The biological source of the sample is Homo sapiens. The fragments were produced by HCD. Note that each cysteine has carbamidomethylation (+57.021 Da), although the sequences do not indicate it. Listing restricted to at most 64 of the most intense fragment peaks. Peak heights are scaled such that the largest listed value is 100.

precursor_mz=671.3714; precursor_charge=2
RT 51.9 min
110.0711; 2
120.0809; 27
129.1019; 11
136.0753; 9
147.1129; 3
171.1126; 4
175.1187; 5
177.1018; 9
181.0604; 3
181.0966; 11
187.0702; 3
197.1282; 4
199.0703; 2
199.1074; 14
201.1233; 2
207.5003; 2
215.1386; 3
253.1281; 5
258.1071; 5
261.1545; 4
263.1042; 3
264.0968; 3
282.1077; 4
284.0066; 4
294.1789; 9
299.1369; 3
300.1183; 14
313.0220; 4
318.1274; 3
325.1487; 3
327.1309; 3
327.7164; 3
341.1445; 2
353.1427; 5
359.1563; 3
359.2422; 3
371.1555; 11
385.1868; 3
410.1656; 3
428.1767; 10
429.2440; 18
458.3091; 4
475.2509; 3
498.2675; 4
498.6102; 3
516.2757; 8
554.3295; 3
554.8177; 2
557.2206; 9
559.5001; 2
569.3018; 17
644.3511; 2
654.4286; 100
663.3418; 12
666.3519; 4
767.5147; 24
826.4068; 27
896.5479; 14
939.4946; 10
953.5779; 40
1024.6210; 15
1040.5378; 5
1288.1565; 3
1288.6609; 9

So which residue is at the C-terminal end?
R = arginine.

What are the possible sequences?
ESTAGEIPVVAIR, probability 99%

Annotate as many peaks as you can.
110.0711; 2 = ?
120.0809; 27 = ?
129.1019; 11 = ?
136.0753; 9 = ?
147.1129; 3 = ?
171.1126; 4 = internal VA
175.1187; 5 = y1
177.1018; 9 = ?
181.0604; 3 = ?
181.0966; 11 = ?
187.0702; 3 = internal GE
197.1282; 4 = internal PV
199.0703; 2 = b2-H2O
199.1074; 14 = ?
201.1233; 2 = ?
207.5003; 2 = ?
215.1386; 3 = ?
253.1281; 5 = ?
258.1071; 5 = internal AGE
261.1545; 4 = ?
263.1042; 3 = ?
264.0968; 3 = ?
282.1077; 4 = ?
284.0066; 4 = ?
294.1789; 9 = ?
299.1369; 3 = ?
300.1183; 14 = b3-H2O
313.0220; 4 = ?
318.1274; 3 = b3
325.1487; 3 = ?
327.1309; 3 = ?
327.7164; 3 = y6^2+
341.1445; 2 = ?
353.1427; 5 = ?
359.1563; 3 = internal TAGE
359.2422; 3 = y3
371.1555; 11 = b4-H2O
385.1868; 3 = ?
410.1656; 3 = ?
428.1767; 10 = b5-H2O
429.2440; 18 = ?
458.3091; 4 = y4
475.2509; 3 = ?
498.2675; 4 = ?
498.6102; 3 = ?
516.2757; 8 = ?
554.3295; 3 = y11-H2O^2+
554.8177; 2 = y11-NH3^2+
557.2206; 9 = b6-H2O
559.5001; 2 = ?
569.3018; 17 = ?
644.3511; 2 = ?
654.4286; 100 = y6
663.3418; 12 = ?
666.3519; 4 = ?
767.5147; 24 = y7
826.4068; 27 = ?
896.5479; 14 = y8
939.4946; 10 = ?
953.5779; 40 = y9
1024.6210; 15 = y10
1040.5378; 5 = ?
1288.1565; 3 = ?
1288.6609; 9 = ?

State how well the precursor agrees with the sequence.
Error in ppm: -1.3 (calculated m/z 671.3723).

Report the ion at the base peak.
What appears at m/z 654.4286 is y6, namely the last 6 residues (PVVAIR), charge 1+.